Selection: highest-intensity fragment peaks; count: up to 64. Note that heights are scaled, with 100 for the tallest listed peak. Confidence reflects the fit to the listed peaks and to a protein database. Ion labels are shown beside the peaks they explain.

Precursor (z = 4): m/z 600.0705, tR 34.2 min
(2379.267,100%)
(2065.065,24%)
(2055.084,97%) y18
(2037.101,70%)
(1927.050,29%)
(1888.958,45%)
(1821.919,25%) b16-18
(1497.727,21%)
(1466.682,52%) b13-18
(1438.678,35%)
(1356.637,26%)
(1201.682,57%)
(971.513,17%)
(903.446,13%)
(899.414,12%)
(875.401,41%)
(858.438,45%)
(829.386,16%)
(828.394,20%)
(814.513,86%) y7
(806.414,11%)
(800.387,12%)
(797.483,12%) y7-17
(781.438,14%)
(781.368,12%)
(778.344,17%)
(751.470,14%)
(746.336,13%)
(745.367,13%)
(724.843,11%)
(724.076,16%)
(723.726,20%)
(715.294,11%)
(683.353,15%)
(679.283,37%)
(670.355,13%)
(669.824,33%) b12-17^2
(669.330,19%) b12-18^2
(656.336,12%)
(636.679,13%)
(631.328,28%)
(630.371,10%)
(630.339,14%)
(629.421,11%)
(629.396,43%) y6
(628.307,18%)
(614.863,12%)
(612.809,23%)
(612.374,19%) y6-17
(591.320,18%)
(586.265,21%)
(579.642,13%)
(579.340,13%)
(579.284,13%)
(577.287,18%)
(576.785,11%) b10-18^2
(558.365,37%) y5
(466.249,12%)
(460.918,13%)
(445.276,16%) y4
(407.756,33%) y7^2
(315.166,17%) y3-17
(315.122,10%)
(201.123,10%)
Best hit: QTLENERGELANEVK[Carbamidomethyl]ALLQGK (toss-up)
Precursor neutral mass: 2396.253 Da

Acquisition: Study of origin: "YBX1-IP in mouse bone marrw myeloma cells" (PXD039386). Sample origin: Mus musculus. The sample: material: bone marrow myeloma cells; treatment: immunoprecipitation with anti-YBX1 antibody; extract: YBX1 immunoprecipitate, in-gel trypsin digest. The digestion used trypsin. Data were collected with CID fragmentation on Q Exactive HF.